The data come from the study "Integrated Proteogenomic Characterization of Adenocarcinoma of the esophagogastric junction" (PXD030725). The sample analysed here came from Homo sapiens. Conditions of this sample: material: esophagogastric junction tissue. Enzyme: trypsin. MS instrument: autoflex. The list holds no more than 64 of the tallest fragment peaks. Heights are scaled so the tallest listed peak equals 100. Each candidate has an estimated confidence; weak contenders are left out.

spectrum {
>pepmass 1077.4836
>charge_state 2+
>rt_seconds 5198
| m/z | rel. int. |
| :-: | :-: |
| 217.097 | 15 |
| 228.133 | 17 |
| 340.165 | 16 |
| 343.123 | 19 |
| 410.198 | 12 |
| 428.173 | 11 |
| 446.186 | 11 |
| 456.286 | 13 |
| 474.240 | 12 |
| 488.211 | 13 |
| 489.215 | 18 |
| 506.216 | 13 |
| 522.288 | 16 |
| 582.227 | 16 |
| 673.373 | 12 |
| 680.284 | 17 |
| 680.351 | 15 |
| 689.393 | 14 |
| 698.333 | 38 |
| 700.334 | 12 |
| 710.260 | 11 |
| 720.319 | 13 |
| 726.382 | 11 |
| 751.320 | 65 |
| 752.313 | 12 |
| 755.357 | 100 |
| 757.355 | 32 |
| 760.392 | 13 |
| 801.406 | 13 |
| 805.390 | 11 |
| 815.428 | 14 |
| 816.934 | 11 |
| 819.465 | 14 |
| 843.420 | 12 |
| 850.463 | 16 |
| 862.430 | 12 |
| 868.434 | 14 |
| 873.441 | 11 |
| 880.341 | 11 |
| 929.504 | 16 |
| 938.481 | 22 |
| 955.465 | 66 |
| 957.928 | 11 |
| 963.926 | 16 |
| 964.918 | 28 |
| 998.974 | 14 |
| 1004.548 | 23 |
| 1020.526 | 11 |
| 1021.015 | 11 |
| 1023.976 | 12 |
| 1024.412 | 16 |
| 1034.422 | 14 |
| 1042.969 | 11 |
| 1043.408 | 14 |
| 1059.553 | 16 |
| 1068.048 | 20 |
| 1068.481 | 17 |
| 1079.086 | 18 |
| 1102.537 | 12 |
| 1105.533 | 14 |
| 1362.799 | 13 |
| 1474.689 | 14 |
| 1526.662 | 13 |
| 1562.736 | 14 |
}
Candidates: {"GVAYDSSADWFSLGC[+57.0215]MLFK": "near certain, 99%"}
PTMs: carbamidomethylation on C15 | Theoretical neutral mass: 2152.9598 Da | Precursor error: -3.3 ppm | Protein's organism: Homo sapiens | Precursor neutral mass: 2152.953 Da
Peak annotations:
228.133 b3
488.211 b5-H2O
506.216 b5
680.284 b7
698.333 y5
751.320 b8
755.357 y6
868.434 y7
955.465 y8
963.926 y16 2+
1034.422 b10-H2O
1068.481 p-H2O 2+
1102.537 y9
1474.689 y12